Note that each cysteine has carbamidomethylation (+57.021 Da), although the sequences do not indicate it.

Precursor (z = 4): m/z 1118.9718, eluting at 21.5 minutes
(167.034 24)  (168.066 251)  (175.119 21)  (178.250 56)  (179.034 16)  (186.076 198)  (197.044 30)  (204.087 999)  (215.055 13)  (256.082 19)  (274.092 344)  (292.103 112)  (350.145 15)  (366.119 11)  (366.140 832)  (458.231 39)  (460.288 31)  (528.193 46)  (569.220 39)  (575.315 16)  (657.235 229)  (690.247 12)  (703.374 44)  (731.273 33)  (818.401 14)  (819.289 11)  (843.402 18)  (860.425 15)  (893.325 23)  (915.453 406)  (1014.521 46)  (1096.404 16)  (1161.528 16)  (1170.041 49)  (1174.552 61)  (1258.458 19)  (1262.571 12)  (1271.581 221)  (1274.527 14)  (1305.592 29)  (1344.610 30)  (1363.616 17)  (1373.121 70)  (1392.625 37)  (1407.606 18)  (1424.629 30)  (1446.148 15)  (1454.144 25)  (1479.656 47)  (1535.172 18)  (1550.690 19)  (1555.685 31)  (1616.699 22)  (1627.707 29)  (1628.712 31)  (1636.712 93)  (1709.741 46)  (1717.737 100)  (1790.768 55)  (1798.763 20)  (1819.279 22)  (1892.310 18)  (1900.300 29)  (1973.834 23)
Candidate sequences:
#1 GLTFQQNASSMCVPDQDTAIR, glycosylated (about 2134 Da of glycan, composition uncertain), probability 90%
Marked peaks:
204.09  HexNAc
366.14  HexHexNAc
915.45  y8
168.07  HexNAc-2H2O
1271.58  Y1++
186.08  HexNAc-H2O
1636.71  b15
1373.12  Y2++
1174.55  y10
1170.04  Y0++
1479.66  y13
1014.52  y9
528.19  Hex2HexNAc
703.37  y6
458.23  y8++
1392.63  y12
460.29  y4
1424.63  b13
1344.61  Y1+Fuc++
1305.59  y11
1454.14  Y3++
175.12  y1
1550.69  y14
1535.17  Y4++
1407.61  b13-NH3
843.40  b8-NH3
575.32  y5
860.43  b8
1446.15  Y2+Fuc++
818.40  y7

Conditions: Taxon: Homo sapiens. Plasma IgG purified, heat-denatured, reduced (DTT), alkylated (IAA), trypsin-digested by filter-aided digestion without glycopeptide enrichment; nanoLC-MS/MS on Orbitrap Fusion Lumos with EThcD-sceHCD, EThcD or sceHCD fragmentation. The protease here was trypsin. Fragmentation was carried out by HCD, with Orbitrap Fusion Lumos as the instrument.